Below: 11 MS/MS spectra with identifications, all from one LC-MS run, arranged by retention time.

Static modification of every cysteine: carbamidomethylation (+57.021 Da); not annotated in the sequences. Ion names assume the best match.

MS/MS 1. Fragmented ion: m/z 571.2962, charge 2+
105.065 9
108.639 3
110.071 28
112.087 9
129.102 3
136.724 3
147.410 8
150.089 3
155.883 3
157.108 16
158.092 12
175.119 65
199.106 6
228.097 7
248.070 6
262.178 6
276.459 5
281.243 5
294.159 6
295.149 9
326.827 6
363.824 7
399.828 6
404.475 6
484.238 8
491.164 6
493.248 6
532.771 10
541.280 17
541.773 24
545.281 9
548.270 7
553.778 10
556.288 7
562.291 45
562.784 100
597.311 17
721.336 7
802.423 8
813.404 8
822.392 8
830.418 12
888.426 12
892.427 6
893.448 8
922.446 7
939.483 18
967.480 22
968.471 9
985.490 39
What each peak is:
y1 +R	175.119
y5	597.311
y8 +GFS	888.426
y9 +P	985.490
y9(2+)	493.248
b5	545.281
b8 +PTS	830.418
b9 +H	967.480
b9(2+)	484.238
y1-H2O	157.108
y1-NH3	158.092
y2-NH3	295.149
y9-NH3	968.471
b3-NH3	294.159
b8-NH3	813.404
a8	802.423
a9	939.483
prec-H2O(2+)	562.291
prec-NH3(2+)	562.784
PT internal	199.106
immonium H	110.071
immonium R-NH3	112.087
Best match: RPGFSPTSHR
Match confidence: secure, 99%

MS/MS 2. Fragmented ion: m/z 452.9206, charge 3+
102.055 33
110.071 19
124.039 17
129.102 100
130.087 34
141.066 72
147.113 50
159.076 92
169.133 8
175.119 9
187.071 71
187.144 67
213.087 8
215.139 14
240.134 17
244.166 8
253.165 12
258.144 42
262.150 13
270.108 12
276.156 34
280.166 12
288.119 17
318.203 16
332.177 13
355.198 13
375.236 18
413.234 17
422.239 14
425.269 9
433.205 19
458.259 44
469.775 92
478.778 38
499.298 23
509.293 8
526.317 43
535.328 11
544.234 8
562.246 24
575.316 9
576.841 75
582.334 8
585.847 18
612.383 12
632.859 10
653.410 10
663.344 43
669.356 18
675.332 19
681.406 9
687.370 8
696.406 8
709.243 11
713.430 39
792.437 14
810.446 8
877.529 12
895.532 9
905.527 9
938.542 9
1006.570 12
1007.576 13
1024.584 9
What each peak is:
y1 +K	147.113
y2 +E	276.156
y6	687.370
y7(2+) +R	422.239
y8(2+) +I	478.778
y9(2+) +I	535.328
y10(2+) +T	585.847
b2 +GE	187.071
b3 +T	288.119
y1-H2O	129.102
y1-NH3	130.087
y2-H2O	258.144
y4-H2O	458.259
y6-H2O	669.356
y7-H2O(2+)	413.234
y8-H2O	938.542
y8-H2O(2+)	469.775
y9-H2O(2+)	526.317
y10-H2O(2+)	576.841
b3-H2O	270.108
a2	159.076
TI-CO internal	187.144
TI internal	215.139
immonium E	102.055
Best match: GETIIRPNTVEK
Match confidence: secure, 99%

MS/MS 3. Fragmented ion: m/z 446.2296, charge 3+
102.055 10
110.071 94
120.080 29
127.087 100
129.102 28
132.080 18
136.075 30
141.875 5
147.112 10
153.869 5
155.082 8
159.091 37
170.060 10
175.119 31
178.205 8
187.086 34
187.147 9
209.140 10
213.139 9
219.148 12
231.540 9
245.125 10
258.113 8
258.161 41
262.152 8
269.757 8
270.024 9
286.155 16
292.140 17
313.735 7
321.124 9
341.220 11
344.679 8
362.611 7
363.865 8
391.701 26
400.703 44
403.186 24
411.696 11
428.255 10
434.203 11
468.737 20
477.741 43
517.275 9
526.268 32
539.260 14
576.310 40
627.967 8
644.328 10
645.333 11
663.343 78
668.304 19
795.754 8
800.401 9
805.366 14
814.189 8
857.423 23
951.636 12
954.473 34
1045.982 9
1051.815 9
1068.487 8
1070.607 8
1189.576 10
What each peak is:
y1 +R	175.119
y2 +S	262.152
y6	576.310
y7 +S	663.343
y8 +H	800.401
y8(2+)	400.703
y9 +G	857.423
y10 +P	954.473
y10(2+)	477.741
y11(2+) +P	526.268
b2 +VW	286.155
y2-NH3	245.125
y7-H2O	645.333
y8-H2O(2+)	391.701
y10-H2O(2+)	468.737
a2	258.161
PG-CO internal	127.087
PG internal	155.082
PGH internal	292.140
immonium H	110.071
immonium W	159.091
Best match: VWPPGHSGGTVSR
Match confidence: secure, 98%

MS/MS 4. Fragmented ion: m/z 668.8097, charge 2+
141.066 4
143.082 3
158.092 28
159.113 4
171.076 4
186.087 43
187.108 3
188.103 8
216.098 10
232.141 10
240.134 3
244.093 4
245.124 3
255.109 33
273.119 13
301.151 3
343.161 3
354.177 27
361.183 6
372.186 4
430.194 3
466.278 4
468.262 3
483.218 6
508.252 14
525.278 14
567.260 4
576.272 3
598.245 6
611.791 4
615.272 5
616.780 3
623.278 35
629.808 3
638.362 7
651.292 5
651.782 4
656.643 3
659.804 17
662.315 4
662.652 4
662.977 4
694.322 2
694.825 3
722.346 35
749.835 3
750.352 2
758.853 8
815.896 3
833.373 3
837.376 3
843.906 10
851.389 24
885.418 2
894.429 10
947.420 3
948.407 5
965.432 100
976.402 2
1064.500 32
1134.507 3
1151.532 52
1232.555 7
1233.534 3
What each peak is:
y2 +GR	232.141
y3 +E	361.183
y4 +F	508.252
y5 +D	623.278
y6 +V	722.346
y7 +E	851.389
y8 +N	965.432
y8(2+)	483.218
y9 +V	1064.500
y10 +S	1151.532
y10(2+)	576.272
y11(2+) +A	611.791
b2 +NA	186.087
b3 +S	273.119
b4 +V	372.186
b6 +NE	615.272
y7-H2O	833.373
y8-H2O	947.420
y8-NH3	948.407
y10-NH3	1134.507
y10-H2O(2+)	567.260
b3-H2O	255.109
b4-H2O	354.177
b6-NH3	598.245
a2	158.092
a3	245.124
prec-H2O(2+)	659.804
SV-CO internal	159.113
SV internal	187.108
NE-CO internal	216.098
NE internal	244.093
SVN internal	301.151
VNE internal	343.161
SVNE internal	430.194
Best match: NASVNEVDFEGR
Match confidence: secure, 99%

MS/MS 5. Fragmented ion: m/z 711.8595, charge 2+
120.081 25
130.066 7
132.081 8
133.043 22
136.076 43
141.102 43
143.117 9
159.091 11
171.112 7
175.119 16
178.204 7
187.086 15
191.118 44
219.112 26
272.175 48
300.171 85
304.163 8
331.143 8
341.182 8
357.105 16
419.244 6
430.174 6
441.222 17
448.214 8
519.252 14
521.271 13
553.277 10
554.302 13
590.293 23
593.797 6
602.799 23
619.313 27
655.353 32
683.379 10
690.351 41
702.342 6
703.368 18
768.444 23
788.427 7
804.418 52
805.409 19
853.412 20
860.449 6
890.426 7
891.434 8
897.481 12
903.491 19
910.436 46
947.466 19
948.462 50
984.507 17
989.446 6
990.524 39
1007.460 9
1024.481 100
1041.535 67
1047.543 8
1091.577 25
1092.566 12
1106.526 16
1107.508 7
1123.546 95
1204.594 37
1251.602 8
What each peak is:
y1 +R	175.119
y6	619.313
y7 +A	690.351
y8 +Y	853.412
y9 +G	910.436
y10 +N	1024.481
y11 +V	1123.546
b2 +LW	300.171
y10-NH3	1007.460
y11-NH3	1106.526
b5-NH3	553.277
a2	272.175
immonium Y	136.076
immonium W	159.091
Best match: LWVNGYAGTQGTR
Match confidence: secure, 99%

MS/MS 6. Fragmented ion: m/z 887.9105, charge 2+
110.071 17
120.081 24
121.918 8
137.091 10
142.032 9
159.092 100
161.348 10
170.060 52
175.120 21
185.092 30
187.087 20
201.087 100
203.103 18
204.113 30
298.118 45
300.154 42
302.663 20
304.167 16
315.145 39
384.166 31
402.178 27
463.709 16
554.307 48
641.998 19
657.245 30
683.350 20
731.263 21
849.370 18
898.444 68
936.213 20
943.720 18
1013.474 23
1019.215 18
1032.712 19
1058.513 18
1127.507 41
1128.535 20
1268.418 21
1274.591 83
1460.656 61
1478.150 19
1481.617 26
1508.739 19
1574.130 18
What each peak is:
y1 +R	175.120
y2 +E	304.167
y4 +HL	554.307
y5 +E	683.350
y7 +SQ	898.444
y8 +D	1013.474
y9 +N	1127.507
y10 +F	1274.591
y12 +SV	1460.656
b2 +WQ	315.145
b3 +S	402.178
b2-NH3	298.118
b3-H2O	384.166
immonium H	110.071
immonium F	120.081
immonium W	159.092
Best match: WQSVFNDSQEHLER
Match confidence: secure, 99%

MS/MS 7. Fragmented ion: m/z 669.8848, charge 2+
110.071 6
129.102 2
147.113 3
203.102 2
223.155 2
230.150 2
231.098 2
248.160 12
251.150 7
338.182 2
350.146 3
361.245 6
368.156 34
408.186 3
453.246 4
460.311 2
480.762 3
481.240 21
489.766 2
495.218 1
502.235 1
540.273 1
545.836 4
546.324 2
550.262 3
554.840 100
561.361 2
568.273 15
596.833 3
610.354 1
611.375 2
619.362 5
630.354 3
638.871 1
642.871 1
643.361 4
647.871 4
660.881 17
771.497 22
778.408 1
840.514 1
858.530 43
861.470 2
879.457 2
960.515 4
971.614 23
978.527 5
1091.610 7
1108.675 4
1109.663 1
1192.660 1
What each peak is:
y1 +K	147.113
y2 +T	248.160
y3 +I	361.245
y4 +V	460.311
y5 +T	561.361
y7 +PL	771.497
y8 +S	858.530
y9 +L	971.614
y10 +H	1108.675
y10(2+)	554.840
y11(2+) +E	619.362
b2 +TE	231.098
b3 +H	368.156
b4 +L	481.240
b5 +S	568.273
b7 +PL	778.408
b8 +T	879.457
b9 +V	978.527
b9(2+)	489.766
b10 +I	1091.610
b11 +T	1192.660
b11(2+)	596.833
y1-H2O	129.102
y2-H2O	230.150
y8-H2O	840.514
y10-H2O(2+)	545.836
y10-NH3(2+)	546.324
y11-H2O(2+)	610.354
b3-H2O	350.146
b5-H2O	550.262
b9-H2O	960.515
b9-H2O(2+)	480.762
a2	203.102
a4	453.246
prec-H2O(2+)	660.881
HL-CO internal	223.155
HL internal	251.150
HLS internal	338.182
immonium H	110.071
Best match: TEHLSPLTVITK
Match confidence: secure, 99%

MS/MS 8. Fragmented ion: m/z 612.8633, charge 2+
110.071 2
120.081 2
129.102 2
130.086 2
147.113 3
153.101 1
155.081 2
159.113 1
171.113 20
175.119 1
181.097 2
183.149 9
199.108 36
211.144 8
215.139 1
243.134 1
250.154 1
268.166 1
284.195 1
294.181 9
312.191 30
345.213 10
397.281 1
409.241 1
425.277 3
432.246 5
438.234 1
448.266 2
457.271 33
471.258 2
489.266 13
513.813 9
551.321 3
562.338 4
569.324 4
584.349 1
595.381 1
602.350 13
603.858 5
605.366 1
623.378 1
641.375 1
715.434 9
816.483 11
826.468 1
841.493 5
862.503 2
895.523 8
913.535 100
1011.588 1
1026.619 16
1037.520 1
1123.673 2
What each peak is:
y1 +K	147.113
y3 +PT	345.213
y4 +S	432.246
y5 +G	489.266
y6 +I	602.350
y7 +I	715.434
y8 +T	816.483
y9 +P	913.535
y9(2+)	457.271
y10 +L	1026.619
y10(2+)	513.813
y11 +P	1123.673
y11(2+)	562.338
b2 +TP	199.108
b3 +L	312.191
b4 +P	409.241
b6 +TI	623.378
y1-H2O	129.102
y1-NH3	130.086
y5-H2O	471.258
y9-H2O	895.523
y9-H2O(2+)	448.266
b2-H2O	181.097
b3-H2O	294.181
b6-H2O	605.366
b9-H2O	862.503
a2	171.113
a3	284.195
a6	595.381
prec-H2O(2+)	603.858
PL-CO internal	183.149
PL internal	211.144
TI internal	215.139
LPTI internal	425.277
Best match: TPLPTIIGSPTK
Match confidence: secure, 99%

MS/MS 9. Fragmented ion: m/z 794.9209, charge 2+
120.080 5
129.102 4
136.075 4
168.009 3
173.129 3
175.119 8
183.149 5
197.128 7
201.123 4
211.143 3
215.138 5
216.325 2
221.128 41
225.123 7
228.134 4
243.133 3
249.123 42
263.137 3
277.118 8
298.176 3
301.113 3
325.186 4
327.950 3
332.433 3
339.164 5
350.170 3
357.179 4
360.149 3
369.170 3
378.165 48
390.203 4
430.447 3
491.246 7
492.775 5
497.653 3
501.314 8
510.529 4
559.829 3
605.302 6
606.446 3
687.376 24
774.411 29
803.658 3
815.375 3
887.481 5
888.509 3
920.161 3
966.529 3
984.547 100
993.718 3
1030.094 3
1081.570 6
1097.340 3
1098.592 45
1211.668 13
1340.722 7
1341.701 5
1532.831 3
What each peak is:
y1 +R	175.119
y4 +VNL	501.314
y6 +GE	687.376
y7 +S	774.411
y8 +I	887.481
y9 +P	984.547
y9(2+)	492.775
y10 +N	1098.592
y11 +I	1211.668
y12 +E	1340.722
b2 +TF	249.123
b3 +E	378.165
b4 +I	491.246
b5 +N	605.302
y9-H2O	966.529
y10-NH3	1081.570
b3-H2O	360.149
a2	221.128
a3	350.170
IS-CO internal	173.129
PI-CO internal	183.149
IS internal	201.123
PI internal	211.143
EI-CO internal	215.138
EI-H2O internal	225.123
IN internal	228.134
EI internal	243.133
FE internal	277.118
PIS internal	298.176
INP internal	325.186
EIN-H2O internal	339.164
EIN internal	357.179
FEI internal	390.203
immonium F	120.080
Best match: TFEINPISGEVNLR
Match confidence: secure, 99%

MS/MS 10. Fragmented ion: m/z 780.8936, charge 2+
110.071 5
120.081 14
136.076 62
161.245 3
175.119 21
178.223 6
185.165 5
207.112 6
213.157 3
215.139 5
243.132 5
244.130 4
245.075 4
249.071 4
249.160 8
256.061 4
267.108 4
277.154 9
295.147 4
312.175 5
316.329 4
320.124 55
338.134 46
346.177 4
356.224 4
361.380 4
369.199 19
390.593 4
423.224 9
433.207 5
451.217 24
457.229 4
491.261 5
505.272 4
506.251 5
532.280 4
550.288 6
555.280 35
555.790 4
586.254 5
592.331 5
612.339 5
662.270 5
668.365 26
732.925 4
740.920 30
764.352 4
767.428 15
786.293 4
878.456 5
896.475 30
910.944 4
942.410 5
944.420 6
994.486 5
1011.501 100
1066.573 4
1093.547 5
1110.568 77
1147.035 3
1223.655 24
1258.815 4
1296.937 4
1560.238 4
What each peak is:
y1 +R	175.119
y2 +H	312.175
y3 +G	369.199
y4 +W	555.280
y5 +L	668.365
y6 +V	767.428
y7 +E	896.475
y8 +D	1011.501
y8(2+)	506.251
y9 +V	1110.568
y9(2+)	555.790
y10 +L	1223.655
y10(2+)	612.339
b3 +SSY	338.134
b4 +L	451.217
b5 +V	550.288
y2-NH3	295.147
y7-H2O	878.456
y8-NH3	994.486
y9-NH3	1093.547
b3-H2O	320.124
b4-H2O	433.207
b5-H2O	532.280
a4	423.224
DE internal	245.075
YL-CO internal	249.160
YL internal	277.154
LVDE internal	457.229
immonium H	110.071
immonium Y	136.076
Best match: SSYLVDEVLWGHR
Match confidence: secure, 99%

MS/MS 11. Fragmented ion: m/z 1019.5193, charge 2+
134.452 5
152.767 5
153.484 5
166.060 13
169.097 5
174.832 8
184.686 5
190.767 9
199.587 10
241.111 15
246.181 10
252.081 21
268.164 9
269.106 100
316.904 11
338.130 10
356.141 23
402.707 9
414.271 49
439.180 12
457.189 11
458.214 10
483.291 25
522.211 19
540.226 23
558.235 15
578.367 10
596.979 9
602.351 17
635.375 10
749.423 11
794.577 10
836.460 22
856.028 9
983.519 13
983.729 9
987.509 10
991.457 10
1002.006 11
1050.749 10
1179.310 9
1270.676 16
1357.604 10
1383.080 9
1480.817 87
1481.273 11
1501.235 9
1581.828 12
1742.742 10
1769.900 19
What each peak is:
y2 +VK	246.181
y4 +PA	414.271
y6 +TS	602.351
y7 +F	749.423
y8 +S	836.460
y9 +F	983.519
y12 +SSL	1270.676
y14 +PI	1480.817
y15 +T	1581.828
y17 +ST	1769.900
b2 +MH	269.106
b3 +S	356.141
b4 +T	457.189
b5 +T	558.235
y5-H2O	483.291
b3-H2O	338.130
b4-H2O	439.180
b5-H2O	540.226
a2	241.111
PA internal	169.097
PAV internal	268.164
Best match: MHSTTPISSLFSFTSPAVK
Match confidence: secure, 99%

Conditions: Sample details: run type: standard. The peptide ions were fragmented by HCD. Material: synthetic peptides.